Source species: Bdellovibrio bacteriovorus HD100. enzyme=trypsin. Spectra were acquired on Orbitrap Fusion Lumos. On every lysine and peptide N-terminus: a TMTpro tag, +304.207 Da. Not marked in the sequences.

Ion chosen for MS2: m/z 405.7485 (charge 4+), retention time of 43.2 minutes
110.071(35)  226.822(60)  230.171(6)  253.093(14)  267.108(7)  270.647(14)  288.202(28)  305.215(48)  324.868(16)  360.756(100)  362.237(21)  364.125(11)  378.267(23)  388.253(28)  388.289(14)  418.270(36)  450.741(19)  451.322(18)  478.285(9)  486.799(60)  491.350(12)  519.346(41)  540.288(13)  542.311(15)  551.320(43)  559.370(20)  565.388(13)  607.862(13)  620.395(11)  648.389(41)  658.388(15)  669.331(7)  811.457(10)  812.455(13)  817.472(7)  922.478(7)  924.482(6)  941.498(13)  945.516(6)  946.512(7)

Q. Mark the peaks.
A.
m/z 451.32: y1
m/z 360.76: y3²⁺
m/z 418.27: y4²⁺
m/z 486.80: y5²⁺
m/z 324.87: y5³⁺
m/z 551.32: y6²⁺
m/z 607.86: y7²⁺
m/z 519.35: b2
m/z 648.39: b3
m/z 450.74: b5²⁺
m/z 478.29: y5-NH3²⁺
m/z 542.31: y6-H2O²⁺
m/z 378.27: a1
m/z 491.35: a2
m/z 620.40: a3
m/z 253.09: int(HD)
m/z 267.11: int(EH)
m/z 110.07: imm. H
m/z 305.22: intact tag

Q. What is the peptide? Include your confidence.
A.
  TIEHDLRK | confident, 99%

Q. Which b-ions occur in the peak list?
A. b2, b3 and b5.